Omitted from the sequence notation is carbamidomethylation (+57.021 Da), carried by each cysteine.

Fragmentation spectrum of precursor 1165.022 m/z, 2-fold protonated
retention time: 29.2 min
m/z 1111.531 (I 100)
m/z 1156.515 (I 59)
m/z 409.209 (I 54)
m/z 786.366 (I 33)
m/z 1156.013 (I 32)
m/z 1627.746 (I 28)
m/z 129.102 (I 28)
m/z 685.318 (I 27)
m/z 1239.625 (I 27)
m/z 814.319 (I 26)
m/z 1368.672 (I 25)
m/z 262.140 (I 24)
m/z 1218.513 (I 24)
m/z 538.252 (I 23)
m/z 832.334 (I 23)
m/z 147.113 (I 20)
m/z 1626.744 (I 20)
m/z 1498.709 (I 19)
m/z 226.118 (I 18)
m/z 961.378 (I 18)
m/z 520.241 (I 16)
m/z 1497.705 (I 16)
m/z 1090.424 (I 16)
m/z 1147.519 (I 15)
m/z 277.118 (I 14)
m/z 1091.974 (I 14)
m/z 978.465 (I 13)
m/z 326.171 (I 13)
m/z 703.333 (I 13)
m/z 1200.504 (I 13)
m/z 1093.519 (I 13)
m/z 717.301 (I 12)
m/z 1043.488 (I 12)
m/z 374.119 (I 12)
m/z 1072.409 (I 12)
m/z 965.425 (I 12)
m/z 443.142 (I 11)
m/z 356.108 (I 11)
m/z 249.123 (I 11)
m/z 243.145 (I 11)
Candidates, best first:
#1 EDESNKEEEKPVETFEFDK, 0.99
Explained intensity: 92%
Order not fixed by the main ion series: E1-E3, S4-K6, P11-E13
Peak annotations: y1-H2O (129.102) | y1 (147.113) | NK internal (243.145) | TF internal (249.123) | y2 (262.140) | FE internal (277.118) | PVE internal (326.171) | b3-H2O (356.108) | b3 (374.119) | y3 (409.209) | b4-H2O (443.142) | y4-H2O (520.241) | y4 (538.252) | y5 (685.318) | PVETFE internal (703.333) | y6 (786.366) | b7-H2O (814.319) | b7 (832.334) | b8 (961.378) | y16++ (978.465) | b9-H2O (1072.409) | b9 (1090.424) | b18++ (1091.974) | y9-H2O (1093.519) | y9 (1111.531) | p-H2O++ (1156.013) | p-NH3++ (1156.515) | b10-H2O (1200.504) | b10 (1218.513) | y10 (1239.625) | y11 (1368.672) | y12 (1497.705) | y12 isotope (1498.709) | y13 (1626.744) | y13 isotope (1627.746)

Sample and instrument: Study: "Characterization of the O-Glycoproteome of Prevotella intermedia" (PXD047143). Taxon: Prevotella intermedia ATCC 25611 = DSM 20706. Sample conditions: strain: ATCC 25611. The peptides come from proteins digested with trypsin. Note that the instrument was Orbitrap Fusion Lumos.